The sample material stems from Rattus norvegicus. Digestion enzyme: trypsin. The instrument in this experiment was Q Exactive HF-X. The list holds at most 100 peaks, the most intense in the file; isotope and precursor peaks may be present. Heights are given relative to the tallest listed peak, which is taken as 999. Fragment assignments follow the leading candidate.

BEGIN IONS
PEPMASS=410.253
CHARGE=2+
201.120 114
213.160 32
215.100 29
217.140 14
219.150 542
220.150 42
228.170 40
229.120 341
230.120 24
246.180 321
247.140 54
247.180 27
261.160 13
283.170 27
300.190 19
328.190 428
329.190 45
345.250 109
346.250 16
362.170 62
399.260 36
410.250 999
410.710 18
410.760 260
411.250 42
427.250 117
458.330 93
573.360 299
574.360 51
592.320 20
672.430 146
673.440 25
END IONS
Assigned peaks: 213.160 internal LV, 215.100 internal VD, 219.150 a2+, 228.170 y2-H2O+, 229.120 internal DL, 246.180 y2+, 247.140 b2+, 345.250 y3+, 346.250 y3+ isotope, 362.170 b3+, 410.250 parent++, 458.330 y4+, 573.360 y5+, 574.360 y5+ isotope, 672.430 y6+
Best hit: FVDLVVK
Reliability: 0.99
Alternative assignments: -
Monoisotopic mass: 818.4902 Da; Intensity explained: 71%; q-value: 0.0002; Organism: Rattus norvegicus; Precursor neutral mass: 818.491 Da; Order not fixed by the main ion series: V6-K7